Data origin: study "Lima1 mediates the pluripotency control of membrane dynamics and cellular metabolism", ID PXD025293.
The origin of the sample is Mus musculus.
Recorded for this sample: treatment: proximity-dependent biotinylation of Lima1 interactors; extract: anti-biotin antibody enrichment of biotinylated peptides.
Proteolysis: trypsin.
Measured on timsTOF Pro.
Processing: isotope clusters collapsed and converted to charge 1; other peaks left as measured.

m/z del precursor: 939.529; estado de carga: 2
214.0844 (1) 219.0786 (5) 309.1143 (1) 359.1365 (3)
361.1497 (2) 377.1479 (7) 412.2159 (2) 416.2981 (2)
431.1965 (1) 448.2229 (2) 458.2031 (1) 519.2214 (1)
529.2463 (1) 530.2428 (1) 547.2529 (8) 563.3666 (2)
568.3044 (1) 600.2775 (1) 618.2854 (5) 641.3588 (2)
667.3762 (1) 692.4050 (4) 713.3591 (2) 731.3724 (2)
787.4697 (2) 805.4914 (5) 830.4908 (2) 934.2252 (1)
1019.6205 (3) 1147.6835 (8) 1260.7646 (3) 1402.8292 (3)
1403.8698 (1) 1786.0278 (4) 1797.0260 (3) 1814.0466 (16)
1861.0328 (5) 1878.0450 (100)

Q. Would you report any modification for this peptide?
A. Yes. Present: oxidation on M1.

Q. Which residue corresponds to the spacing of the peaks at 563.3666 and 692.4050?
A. A gap of 129.0384 fits glutamate (E), residue mass 129.0426.

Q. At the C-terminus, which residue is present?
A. R (arginine).

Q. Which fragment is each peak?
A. 416.2981 -> y3, 563.3666 -> y4, 692.4050 -> y5, 805.4914 -> y6, 1019.6205 -> y8, 1147.6835 -> y9, 1260.7646 -> y10, 1402.8292 -> y12, 830.4908 -> y15²⁺, 219.0786 -> b2, 377.1479 -> b4, 547.2529 -> b6, 618.2854 -> b7, 731.3724 -> b8, 787.4697 -> y6-H2O, 359.1365 -> b4-H2O, 412.2159 -> b5-CH4SO, 458.2031 -> b5-H2O, 529.2463 -> b6-H2O, 600.2775 -> b7-H2O, 667.3762 -> b8-CH4SO, 713.3591 -> b8-H2O, 1878.0450 -> precursor

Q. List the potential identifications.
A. M[+15.9949]ASAVAAIQTLLEFLKR (99%)

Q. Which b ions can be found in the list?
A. b2, b4, b6, b7 and b8.

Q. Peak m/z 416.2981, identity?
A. m/z 416.2981 is labelled y3, which refers to the last 3 residues (LKR), charge 1+.